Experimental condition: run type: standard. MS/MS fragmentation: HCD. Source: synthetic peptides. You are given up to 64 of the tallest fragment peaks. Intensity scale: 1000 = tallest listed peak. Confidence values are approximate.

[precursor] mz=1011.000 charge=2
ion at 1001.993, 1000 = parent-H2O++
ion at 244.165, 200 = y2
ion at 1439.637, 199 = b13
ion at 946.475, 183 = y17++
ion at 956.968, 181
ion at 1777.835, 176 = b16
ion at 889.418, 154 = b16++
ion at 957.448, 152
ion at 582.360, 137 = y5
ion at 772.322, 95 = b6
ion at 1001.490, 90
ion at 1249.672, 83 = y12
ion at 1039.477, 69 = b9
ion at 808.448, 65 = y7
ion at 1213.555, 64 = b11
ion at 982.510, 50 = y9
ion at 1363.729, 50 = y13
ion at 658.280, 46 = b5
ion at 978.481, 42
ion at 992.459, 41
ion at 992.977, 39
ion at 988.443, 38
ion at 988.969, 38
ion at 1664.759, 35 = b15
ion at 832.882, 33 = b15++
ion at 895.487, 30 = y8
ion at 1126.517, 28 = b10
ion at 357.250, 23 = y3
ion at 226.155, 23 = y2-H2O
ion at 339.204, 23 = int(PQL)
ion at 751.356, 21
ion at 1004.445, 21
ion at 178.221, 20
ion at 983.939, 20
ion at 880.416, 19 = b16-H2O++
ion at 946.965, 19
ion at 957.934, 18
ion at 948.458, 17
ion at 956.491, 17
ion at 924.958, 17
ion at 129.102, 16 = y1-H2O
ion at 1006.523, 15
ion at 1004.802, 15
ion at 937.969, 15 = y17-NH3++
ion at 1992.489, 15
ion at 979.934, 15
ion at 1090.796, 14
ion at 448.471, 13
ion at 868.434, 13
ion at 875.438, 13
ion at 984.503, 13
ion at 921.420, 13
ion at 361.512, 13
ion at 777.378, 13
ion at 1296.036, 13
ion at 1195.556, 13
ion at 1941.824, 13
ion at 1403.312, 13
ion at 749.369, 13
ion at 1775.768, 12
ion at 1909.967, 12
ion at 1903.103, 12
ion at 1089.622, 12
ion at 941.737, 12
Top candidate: ENREENPGLSSPEPQLPK (confident, 99%)
Matched intensity: 72%
Cleavages seen: 9 of 17
Measured neutral mass: 2019.985 Da
Order not fixed by the main ion series: N2-E5, P7-L9, P12-E13, P14-Q15, P17-K18